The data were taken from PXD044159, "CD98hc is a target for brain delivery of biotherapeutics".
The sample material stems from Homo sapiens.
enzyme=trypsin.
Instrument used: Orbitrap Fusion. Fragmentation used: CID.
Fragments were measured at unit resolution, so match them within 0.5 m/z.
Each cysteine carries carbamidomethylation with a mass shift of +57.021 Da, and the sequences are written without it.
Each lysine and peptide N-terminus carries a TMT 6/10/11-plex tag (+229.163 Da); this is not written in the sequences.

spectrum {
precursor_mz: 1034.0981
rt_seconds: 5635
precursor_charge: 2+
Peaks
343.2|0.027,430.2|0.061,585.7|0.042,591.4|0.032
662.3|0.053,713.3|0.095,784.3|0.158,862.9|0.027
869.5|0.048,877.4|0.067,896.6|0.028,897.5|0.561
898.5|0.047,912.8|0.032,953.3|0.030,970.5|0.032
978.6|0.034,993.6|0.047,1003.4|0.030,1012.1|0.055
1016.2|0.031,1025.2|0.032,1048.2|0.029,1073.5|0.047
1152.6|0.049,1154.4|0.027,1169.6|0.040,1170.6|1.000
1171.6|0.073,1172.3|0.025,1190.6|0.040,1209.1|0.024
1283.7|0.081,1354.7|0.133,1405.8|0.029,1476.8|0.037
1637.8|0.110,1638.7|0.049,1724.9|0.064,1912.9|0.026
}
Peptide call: LSPGEALPPVSQAGTGK
Assignment confidence: 0.99
Mods: only the fixed ones | Monoisotopic mass: 2066.1777 Da | Error: +1.9 ppm | Share of listed intensity explained: 84% | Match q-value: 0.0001
Annotated peaks:
* 343.2 = b1
* 430.2 = b2
* 585.7 = y10^2+
* 591.4 = y4
* 662.3 = y5
* 713.3 = b5
* 784.3 = b6
* 862.9 = y16^2+
* 869.5 = a7
* 877.4 = y7
* 897.5 = b7
* 898.5 = b7 M+1
* 1025.2 = precursor-H2O^2+
* 1152.6 = y10-H2O
* 1170.6 = y10
* 1171.6 = y10 M+1
* 1190.6 = b10
* 1283.7 = y11
* 1354.7 = y12
* 1405.8 = b12
* 1476.8 = b13
* 1637.8 = y15
* 1638.7 = y15 M+1
* 1724.9 = y16